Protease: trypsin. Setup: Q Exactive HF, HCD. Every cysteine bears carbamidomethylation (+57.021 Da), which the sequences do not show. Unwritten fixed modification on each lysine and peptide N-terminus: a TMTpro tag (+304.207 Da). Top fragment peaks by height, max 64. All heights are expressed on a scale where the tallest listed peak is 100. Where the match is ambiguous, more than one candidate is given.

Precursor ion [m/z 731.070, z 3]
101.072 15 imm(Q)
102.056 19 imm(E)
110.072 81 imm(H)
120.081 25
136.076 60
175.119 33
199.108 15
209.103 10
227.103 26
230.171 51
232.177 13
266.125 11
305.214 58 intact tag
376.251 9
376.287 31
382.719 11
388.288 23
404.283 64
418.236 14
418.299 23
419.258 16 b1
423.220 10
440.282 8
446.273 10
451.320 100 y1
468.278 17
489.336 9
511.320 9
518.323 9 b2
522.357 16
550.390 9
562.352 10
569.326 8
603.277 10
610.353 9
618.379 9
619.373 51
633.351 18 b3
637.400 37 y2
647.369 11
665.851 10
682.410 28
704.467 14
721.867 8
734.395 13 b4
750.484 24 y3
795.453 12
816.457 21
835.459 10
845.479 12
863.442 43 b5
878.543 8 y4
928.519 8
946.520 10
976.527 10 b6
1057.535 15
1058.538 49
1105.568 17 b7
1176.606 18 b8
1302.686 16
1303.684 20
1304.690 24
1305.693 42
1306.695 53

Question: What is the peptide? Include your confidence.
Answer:
1. NVDTEIEAHQLWK | high

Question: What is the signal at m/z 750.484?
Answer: The peak at m/z 750.484 is assigned to y3, which represents the last 3 residues (LWK), charge 1+.

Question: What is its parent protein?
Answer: GPI transamidase component Gpi16 subunit family protein (At3g07140, A0A384K908), residues 295 to 307 (shared; other genes: 2).

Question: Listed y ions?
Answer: y1, y2, y3 and y4.

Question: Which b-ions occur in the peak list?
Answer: b1, b2, b3, b4, b5, b6, b7 and b8.